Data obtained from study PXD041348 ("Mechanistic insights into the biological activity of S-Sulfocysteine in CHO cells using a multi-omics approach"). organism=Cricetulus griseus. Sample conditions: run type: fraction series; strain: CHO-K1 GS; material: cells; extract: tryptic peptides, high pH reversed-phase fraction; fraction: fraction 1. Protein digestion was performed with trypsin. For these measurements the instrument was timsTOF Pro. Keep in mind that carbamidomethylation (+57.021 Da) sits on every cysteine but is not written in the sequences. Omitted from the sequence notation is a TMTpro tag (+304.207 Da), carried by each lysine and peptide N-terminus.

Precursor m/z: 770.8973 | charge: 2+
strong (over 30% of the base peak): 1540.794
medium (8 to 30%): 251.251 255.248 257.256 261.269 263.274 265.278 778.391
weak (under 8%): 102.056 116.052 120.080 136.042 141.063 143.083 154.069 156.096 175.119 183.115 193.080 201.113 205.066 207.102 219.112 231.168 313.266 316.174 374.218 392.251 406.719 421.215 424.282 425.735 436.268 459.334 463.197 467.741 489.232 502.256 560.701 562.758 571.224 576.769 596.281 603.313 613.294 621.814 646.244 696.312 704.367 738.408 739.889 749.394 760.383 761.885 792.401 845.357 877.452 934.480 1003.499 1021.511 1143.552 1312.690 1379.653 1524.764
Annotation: y(1) at 175.119, y(3) at 374.218, y(7) at 792.401, b(1) at 392.251, b(4) at 749.394, p-H2O 2+ at 761.885, p at 1540.794, imm E at 102.056, imm F at 120.080
Candidate peptides:
  SLEDAFAEAQR - 90%
Modifications: only the fixed ones; Matched intensity: 35%; Bonds covered: 4 of 10; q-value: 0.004; Source protein: Structural maintenance of chromosomes protein (Smc2, A0A9J7JAN7); Neutral mass: 1539.780 Da